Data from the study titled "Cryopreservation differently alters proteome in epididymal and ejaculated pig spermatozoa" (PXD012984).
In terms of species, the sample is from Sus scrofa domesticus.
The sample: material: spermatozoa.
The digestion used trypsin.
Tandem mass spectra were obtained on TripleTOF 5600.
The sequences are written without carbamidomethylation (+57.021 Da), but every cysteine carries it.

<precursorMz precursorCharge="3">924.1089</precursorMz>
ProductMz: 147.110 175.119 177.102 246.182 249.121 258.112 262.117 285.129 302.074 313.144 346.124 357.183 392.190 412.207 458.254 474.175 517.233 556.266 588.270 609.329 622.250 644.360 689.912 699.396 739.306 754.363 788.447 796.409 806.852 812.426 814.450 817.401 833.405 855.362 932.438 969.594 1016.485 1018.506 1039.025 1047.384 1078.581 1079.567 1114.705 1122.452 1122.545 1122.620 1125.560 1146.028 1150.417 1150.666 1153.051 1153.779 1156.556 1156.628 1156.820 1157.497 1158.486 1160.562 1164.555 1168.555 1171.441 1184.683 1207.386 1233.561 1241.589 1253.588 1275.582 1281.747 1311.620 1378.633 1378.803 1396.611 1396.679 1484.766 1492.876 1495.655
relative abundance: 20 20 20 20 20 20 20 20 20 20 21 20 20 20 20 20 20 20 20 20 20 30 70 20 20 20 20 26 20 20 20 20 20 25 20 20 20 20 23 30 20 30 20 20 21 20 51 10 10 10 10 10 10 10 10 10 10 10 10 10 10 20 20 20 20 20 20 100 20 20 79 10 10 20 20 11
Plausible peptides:
  DCVGSEAEQACANPPAGSVILLENLR	0.90
Mods: only the fixed ones
Molecular formula: C114H188N34O42S2
Monoisotopic mass: 2769.3062 Da
Share of listed intensity explained: 24%
Backbone bonds with an ion: 8 of 25
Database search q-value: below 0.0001
Peak assignments: 175.119 (y_1) | 644.360 (y_5) | 689.912 (y_13++) | 969.594 (y_8) | 1047.384 (b_10) | 1184.683 (y_11) | 1281.747 (y_12) | 1378.803 (y_13) | 1492.876 (y_14)